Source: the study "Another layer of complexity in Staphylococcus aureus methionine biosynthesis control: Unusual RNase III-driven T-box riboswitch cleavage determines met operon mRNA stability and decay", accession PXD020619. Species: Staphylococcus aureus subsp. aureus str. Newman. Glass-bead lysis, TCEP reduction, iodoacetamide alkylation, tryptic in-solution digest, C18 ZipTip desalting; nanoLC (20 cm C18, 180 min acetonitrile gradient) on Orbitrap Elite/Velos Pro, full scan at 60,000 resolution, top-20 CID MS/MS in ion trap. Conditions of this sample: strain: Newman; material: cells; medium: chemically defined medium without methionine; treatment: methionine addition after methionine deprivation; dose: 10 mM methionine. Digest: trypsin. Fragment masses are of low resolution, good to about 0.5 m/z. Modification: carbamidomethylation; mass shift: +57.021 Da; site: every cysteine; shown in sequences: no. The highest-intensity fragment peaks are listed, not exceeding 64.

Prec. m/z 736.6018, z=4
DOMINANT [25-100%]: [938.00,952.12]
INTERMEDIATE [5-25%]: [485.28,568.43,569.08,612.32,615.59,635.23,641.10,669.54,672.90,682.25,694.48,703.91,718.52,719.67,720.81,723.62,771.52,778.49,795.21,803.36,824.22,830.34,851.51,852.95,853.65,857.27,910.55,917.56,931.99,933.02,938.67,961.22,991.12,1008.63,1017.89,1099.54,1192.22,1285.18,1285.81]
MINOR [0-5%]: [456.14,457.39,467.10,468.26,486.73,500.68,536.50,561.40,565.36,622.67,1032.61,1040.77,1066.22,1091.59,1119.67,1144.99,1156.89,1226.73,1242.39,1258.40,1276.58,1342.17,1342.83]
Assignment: ADQSKEEFDKALGDAVESIYDASVNKN [0.99]
Modifications: none | Formula: C125H195N33O49 | Theoretical neutral mass: 2942.3781 Da | Mass error: -0.0 ppm | Bonds covered: 11 of 26 | Protein's organism: Staphylococcus aureus | Neutral mass: 2942.378 Da
Matched peaks: y5 = 561.40 | b16^3 = 569.08 | b18^3 or b6-18 = 641.10 | b12^2 = 682.25 | b22^3 or b15-17^2 = 795.21 | b15^2 = 803.36 | b23^3 = 824.22 | b16^2 = 852.95 | y8 = 910.55 | b17^2 = 917.56 | b26^3 = 938.00 | y18-18^2 = 938.67 | b18-18^2 = 952.12 | b18^2 = 961.22 | b19-18^2 = 1008.63 | b19^2 = 1017.89 | b22^2 = 1192.22 | b24^2 = 1285.18 | b25^2 = 1342.17